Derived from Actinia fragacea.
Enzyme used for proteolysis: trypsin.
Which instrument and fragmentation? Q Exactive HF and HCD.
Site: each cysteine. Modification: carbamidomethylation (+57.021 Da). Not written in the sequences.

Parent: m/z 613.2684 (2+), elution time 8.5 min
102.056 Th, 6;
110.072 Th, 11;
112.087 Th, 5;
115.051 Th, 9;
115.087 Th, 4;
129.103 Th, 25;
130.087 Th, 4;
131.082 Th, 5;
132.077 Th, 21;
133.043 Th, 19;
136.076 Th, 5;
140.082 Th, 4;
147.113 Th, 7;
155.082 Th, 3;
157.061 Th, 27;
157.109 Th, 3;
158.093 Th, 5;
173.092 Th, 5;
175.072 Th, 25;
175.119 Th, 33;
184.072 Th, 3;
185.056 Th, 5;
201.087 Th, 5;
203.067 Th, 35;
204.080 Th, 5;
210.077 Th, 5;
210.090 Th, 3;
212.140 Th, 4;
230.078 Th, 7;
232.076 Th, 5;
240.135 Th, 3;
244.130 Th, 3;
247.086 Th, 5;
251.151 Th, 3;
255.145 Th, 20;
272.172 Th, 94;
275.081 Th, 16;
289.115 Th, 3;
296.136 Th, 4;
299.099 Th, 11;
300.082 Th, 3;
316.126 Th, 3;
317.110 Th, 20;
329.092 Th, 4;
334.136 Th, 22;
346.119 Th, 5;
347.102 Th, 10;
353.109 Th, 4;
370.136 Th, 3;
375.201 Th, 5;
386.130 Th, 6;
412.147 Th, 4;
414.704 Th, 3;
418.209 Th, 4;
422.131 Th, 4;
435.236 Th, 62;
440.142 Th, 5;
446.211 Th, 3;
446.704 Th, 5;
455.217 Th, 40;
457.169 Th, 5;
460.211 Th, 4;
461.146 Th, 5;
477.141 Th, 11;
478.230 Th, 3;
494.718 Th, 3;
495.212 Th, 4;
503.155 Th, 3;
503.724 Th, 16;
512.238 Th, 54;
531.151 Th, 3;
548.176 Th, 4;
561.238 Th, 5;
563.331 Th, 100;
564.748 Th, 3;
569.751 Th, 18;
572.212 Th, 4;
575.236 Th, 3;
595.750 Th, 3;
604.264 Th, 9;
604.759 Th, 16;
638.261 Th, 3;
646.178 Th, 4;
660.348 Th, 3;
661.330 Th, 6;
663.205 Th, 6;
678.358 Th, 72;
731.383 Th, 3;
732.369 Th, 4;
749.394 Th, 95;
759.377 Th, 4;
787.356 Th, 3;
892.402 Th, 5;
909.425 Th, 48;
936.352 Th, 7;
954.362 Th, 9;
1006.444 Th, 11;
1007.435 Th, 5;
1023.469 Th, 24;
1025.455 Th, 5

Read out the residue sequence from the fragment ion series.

The neutral mass of the precursor (m/z 613.2684, 2+) is 1224.522 Da.

Stepping through the y ions from the C-terminus, beginning from water plus a proton (19.018):
y1 175.119: +156.101 = R
y2 272.172: +97.053 = P
y3 435.236: +163.064 = Y
y4 563.331: +128.095 = K
y5 678.358: +115.027 = D
y6 749.394: +71.036 = A
y7 909.425: +160.031 = C(+57.02)
y8 1023.469: +114.044 = N
MH+ - last y ion: 202.06 = a gap that fits A + M, or D + S (order open)

b-ion series, N-terminus onward, starting at 1.007 (a proton):
b2 203.067: +202.060 = a gap that fits A + M, or D + S (order open)
b3 317.110: +114.043 = N
b4 477.141: +160.031 = C(+57.02)
b5 548.176: +71.035 = A
b6 663.205: +115.029 = D
b8 954.362: +291.157 = a gap that fits K + Y (order open)
From: last b ion; to: whole peptide (MH+ - H2O); difference: 253.16 = a gap that fits P + R (order open)

Reading, N- to C-terminus: [202.060 Da]NCADKYPR (unresolved stretches are given as masses).

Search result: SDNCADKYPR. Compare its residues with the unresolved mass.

202.060 Da is SD, whose residues add up to 202.059.
The peptide's calculated mass is 1224.519 Da.

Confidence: firm
Ions assigned: 112.087 immonium R-17 | 133.043 immonium C(cam) | 136.076 immonium Y | 157.109 y(1)-18 | 158.093 y(1)-17 | 175.072 a(2) | 175.119 y(1) | 185.056 b(2)-18 | 203.067 b(2) | 204.080 int CA-28 | 230.078 int DN | 232.076 int CA | 244.130 int DK | 247.086 int NC-28 | 255.145 y(2)-17 | 272.172 y(2) | 275.081 int NC | 289.115 a(3) | 299.099 b(3)-18 | 300.082 b(3)-17 | 317.110 b(3) | 346.119 int NCA | 347.102 int CAD | 375.201 y(6)^2 | 418.209 y(3)-17 | 435.236 y(3) | 446.211 y(7)-18^2 | 446.704 y(7)-17^2 | 455.217 y(7)^2 | 461.146 int DNCA | 477.141 b(4) | 478.230 int ADKY | 503.724 y(8)-17^2 | 512.238 y(8)^2 | 531.151 b(5)-17 | 548.176 b(5) | 561.238 y(9)-17^2 | 563.331 y(4) | 569.751 y(9)^2 | 604.264 precursor-18^2 | 604.759 precursor-17^2 | 646.178 b(6)-17 | 660.348 y(5)-18 | 661.330 y(5)-17 | 663.205 b(6) | 678.358 y(5) | 731.383 y(6)-18 | 732.369 y(6)-17 | 749.394 y(6) | 892.402 y(7)-17 | 909.425 y(7) | 936.352 b(8)-18 | 954.362 b(8) | 1006.444 y(8)-17 | 1023.469 y(8)